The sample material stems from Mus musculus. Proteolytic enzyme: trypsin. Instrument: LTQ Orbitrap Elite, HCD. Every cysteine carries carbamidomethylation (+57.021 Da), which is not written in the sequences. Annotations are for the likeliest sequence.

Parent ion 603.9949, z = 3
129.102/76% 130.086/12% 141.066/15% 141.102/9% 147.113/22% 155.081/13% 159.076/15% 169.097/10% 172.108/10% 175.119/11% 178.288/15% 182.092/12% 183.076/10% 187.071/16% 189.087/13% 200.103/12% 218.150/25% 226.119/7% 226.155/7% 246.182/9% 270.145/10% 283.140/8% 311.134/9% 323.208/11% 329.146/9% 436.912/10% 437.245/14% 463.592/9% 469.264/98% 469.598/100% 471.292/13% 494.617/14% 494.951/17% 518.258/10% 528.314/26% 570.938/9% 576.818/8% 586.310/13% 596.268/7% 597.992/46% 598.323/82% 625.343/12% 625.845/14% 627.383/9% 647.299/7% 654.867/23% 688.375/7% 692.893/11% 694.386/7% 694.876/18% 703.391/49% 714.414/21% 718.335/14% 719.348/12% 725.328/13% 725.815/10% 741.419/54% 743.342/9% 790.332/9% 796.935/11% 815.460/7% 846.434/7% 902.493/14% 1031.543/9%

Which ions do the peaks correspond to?
147.113 = y1 +K; 246.182 = y2 +V; 471.292 = y4 +PQ; 528.314 = y5 +G; 627.383 = y6 +V; 714.414 = y7 +S; 815.460 = y8 +T; 902.493 = y9 +S; 1031.543 = y10 +E; 692.893 = y13++ +PKK; 741.419 = y14++ +P; 494.617 = y14+++; 200.103 = b2 +QA; 329.146 = b3 +E; 129.102 = y1-H2O; 130.086 = y1-NH3; 796.935 = y15-H2O++; 182.092 = b2-H2O; 183.076 = b2-NH3; 311.134 = b3-H2O; 172.108 = a2; 597.992 = precursor-H2O+++; 598.323 = precursor-NH3+++; 283.140 = int. GPQ; 323.208 = int. PPK; 494.951 = y14+++ iso1

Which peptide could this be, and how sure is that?
QAEPPKKESTSVGPQVK
Chance of being right: 0.99